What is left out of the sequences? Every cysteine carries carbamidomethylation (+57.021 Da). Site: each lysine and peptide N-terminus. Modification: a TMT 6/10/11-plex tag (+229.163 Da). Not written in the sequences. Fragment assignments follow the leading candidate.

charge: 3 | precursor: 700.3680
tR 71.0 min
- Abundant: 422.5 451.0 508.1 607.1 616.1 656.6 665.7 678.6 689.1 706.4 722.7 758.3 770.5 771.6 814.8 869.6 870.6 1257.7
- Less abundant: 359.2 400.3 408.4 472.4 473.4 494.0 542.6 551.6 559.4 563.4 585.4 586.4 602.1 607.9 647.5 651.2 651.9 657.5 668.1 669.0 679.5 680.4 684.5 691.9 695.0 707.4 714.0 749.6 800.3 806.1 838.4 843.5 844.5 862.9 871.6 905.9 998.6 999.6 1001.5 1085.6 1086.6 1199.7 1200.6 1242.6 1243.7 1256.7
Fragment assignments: 616.1 b10²⁺, 758.3 b13²⁺, 665.7 b11²⁺, 508.1 b8²⁺, 770.5 y7, 706.4 b5, 422.5 b6²⁺, 814.8 b14²⁺, 722.7 b12²⁺, 451.0 b7²⁺, 869.6 y8, 656.6 y6 or b11-H2O²⁺, 551.6 b9²⁺, 472.4 y4, 559.4 b4, 1256.7 y12, 585.4 y5, 707.4 b5 isotope, 359.2 y3, 998.6 y9, 1085.6 y10, 843.5 b6, 586.4 y5 isotope, 473.4 y4 isotope, 1199.7 y11
Likeliest peptide: SGQGFHGNSEVNAILSPR
Estimated confidence: 99%
Molecular formula: C87[13C]4H144N27[15N]O29; Theoretical neutral mass: 2098.0759 Da; Precursor error: +3.0 ppm; Explained intensity: 53%; Bonds covered: 12 of 17; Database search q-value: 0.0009; Measured neutral mass: 2098.082 Da

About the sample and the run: The biological material was derived from Homo sapiens. Conditions of this sample: run type: fraction series; strain: Jurkat; material: cells; health: T-cell acute lymphoblastic leukemia cell line; time: 4 hours; tmt channels: vehicle (DMSO) x3, ALV1 1 µM, ALV2 1 µM; fraction: 24. Enzyme used for proteolysis: trypsin. The spectra come from Orbitrap Fusion Lumos, and fragmentation was by CID. MS2 resolution: low (0.5 m/z tolerance).